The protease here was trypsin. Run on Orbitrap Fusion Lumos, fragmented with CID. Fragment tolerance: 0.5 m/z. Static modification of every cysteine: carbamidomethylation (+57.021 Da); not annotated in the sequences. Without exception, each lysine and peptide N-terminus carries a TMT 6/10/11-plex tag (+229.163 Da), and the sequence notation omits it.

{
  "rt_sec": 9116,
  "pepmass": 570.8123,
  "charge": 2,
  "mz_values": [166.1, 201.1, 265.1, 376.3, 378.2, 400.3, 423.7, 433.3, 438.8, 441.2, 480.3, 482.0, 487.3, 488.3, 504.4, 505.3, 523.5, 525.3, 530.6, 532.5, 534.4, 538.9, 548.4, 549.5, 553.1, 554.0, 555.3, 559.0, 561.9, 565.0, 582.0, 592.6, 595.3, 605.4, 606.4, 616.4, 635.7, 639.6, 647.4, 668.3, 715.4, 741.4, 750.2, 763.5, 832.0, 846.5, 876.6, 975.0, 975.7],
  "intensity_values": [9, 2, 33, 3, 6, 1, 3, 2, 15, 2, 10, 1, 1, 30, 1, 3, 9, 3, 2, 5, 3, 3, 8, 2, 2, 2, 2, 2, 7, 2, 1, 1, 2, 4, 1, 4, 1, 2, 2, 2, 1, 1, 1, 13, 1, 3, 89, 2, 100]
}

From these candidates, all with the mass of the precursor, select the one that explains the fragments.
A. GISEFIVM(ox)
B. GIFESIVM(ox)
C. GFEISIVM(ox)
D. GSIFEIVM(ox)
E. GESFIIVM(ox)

(A)
Count of matched b and y ions: 11 for A, 8 for B, 6 for C, 7 for D and 6 for E.

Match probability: 0.99
What each peak is: y_1 (166.1), y_2 (265.1), y_3 (378.2), y_4 (525.3), precursor-18(2+) (561.9), b_4 (616.4), b_5 (763.5), b_6 (876.6), b_7 (975.7)